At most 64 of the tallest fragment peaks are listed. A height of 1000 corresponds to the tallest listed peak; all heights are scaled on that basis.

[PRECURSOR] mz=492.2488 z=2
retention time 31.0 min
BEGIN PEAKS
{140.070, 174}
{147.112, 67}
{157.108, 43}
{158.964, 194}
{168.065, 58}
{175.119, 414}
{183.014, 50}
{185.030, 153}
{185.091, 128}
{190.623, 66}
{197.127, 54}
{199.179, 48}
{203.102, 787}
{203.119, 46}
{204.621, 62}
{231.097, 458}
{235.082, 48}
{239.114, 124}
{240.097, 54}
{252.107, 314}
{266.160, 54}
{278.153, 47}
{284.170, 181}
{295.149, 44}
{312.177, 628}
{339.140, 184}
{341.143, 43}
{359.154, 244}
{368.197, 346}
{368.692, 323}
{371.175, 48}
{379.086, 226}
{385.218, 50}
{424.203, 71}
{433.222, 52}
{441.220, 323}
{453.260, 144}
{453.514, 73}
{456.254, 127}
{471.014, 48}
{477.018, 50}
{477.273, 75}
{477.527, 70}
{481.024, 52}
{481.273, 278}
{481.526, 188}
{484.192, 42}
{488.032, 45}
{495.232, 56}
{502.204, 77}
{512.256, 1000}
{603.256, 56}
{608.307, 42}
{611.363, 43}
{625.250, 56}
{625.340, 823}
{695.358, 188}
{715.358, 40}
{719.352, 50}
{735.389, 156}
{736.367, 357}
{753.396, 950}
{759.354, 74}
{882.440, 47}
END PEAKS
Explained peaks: 175.119 is y1, 312.177 is y2, 441.220 is y3, 512.256 is y4, 625.340 is y5, 753.396 is y6, 882.440 is y7, 231.097 is b2, 359.154 is b3, 157.108 is y1-H2O, 295.149 is y2-NH3, 495.232 is y4-NH3, 608.307 is y5-NH3, 735.389 is y6-H2O, 736.367 is y6-NH3, 368.197 is y6-H2O^2, 368.692 is y6-NH3^2, 341.143 is b3-H2O, 203.102 is a2
Matches:
* TEQLAEHR (almost certain, 99%)
PTMs: none | Molecular formula: C40H66N14O15 | Precursor mass error: -0.2 ppm | Intensity explained: 62% | Bond coverage: 7 of 7 | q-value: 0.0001 | Protein match: Senataxin (Setx, A0A8I5ZYQ6) | Species: Rattus norvegicus | Observed mass: 982.483 Da | Residues whose order the peaks leave open: none

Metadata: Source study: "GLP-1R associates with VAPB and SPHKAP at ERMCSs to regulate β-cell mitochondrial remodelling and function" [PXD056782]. The sample was sourced from Rattus norvegicus. Conditions of this sample: material: beta cell line (insulinoma cells); extract: anti-FLAG co-immunoprecipitate, on-bead tryptic digest. Digestion protease: trypsin. Note that the data were acquired on Q Exactive with HCD fragmentation.